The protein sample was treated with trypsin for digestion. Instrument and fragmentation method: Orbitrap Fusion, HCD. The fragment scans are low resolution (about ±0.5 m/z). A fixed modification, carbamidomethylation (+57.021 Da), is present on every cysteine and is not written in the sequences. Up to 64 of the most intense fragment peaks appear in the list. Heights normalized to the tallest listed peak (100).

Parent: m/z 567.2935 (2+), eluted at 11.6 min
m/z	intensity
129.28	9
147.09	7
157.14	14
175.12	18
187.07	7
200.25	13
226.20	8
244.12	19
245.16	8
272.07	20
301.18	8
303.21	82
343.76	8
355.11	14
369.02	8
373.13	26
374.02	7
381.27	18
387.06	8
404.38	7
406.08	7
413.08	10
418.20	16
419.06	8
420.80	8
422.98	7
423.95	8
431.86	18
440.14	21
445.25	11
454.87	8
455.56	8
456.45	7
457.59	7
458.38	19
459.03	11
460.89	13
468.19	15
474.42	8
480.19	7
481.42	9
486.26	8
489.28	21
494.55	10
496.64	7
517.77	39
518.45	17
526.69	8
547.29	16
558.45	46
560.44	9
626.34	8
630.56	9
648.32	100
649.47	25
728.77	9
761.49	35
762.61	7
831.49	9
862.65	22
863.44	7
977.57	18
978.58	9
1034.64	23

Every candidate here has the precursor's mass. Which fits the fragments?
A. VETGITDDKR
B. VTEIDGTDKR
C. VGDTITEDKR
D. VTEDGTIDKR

Best fit: C

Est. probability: 99%
Peak identities: y1 +R (175.12), y2 +K (303.21), y3 +D (418.20), y4 +E (547.29), y5 +T (648.32), y6 +I (761.49), y6^2+ (381.27), y7^2+ +T (431.86), y8 +D (977.57), y8^2+ (489.28), y9 +G (1034.64), y9^2+ (517.77), b2 +VG (157.14), b3 +D (272.07), b4 +T (373.13), b5 +I (486.26), b8 +TED (831.49), b4-H2O (355.11), b5-H2O (468.19), a3 (244.12), precursor-H2O^2+ (558.45), b4 13C (374.02), y5 13C (649.47), y6 13C (762.61), y8 13C (978.58)